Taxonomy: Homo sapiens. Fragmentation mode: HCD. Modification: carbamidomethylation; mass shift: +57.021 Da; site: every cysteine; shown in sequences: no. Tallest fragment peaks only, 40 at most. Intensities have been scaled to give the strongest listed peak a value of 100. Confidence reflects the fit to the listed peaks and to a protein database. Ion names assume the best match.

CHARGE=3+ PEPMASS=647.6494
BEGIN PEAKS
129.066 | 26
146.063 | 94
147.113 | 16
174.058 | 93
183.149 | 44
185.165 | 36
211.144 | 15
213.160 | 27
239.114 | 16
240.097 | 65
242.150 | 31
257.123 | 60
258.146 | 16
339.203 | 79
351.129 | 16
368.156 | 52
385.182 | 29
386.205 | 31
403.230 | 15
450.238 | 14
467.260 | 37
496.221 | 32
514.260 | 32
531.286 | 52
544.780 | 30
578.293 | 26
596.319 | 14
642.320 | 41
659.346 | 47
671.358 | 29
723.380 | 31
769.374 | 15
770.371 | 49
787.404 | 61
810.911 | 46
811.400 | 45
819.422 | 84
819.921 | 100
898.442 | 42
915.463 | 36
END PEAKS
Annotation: y1 147.113 | b2-H2O 239.114 | b2-NH3 240.097 | b2 257.123 | y2-NH3 258.146 | b3-NH3 368.156 | b3 385.182 | y3-NH3 386.205 | y3 403.230 | b4-NH3 496.221 | y4-NH3 514.260 | y4 531.286 | y5-NH3 642.320 | y5 659.346 | y6-NH3 770.371 | y6 787.404 | y7-NH3 898.442 | y7 915.463
Rank 1: QQQQQQQQQQQQQQK via the M+1 peak 90%
Modifications: none
Elemental formula: C76H126N30O30
Bonds covered: 8 of 14
Observed mass: 1939.926 Da (M+1 peak)